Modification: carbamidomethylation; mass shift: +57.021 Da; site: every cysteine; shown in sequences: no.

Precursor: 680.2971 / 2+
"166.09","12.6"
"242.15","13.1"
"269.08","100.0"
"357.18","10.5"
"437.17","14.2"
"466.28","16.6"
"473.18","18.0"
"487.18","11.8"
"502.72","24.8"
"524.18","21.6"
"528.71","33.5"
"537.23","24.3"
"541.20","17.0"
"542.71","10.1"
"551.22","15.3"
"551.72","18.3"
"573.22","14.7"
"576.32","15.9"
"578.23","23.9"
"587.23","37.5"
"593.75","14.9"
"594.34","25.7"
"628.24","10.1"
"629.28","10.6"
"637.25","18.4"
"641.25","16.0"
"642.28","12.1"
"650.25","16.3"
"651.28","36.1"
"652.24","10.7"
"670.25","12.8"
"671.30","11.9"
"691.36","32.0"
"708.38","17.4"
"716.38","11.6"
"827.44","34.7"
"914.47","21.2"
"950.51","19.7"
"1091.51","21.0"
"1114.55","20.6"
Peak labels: 242.15 b2; 466.28 y3; 576.32 y4-H2O; 594.34 y4; 671.30 parent-H2O++; 691.36 y5-NH3; 708.38 y5; 950.51 y7
Match: LQDLENQYRK and an iron(III) ion in place of three protons (+52.911 Da), position not fixed by the fragments (prob. 0.90)
Neutral mass: 1358.580 Da

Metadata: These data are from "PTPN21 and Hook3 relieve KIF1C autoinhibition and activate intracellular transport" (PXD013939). In terms of species, the sample is from Homo sapiens. The proteins had been digested by trypsin. Measurements were performed with Orbitrap Fusion as the instrument.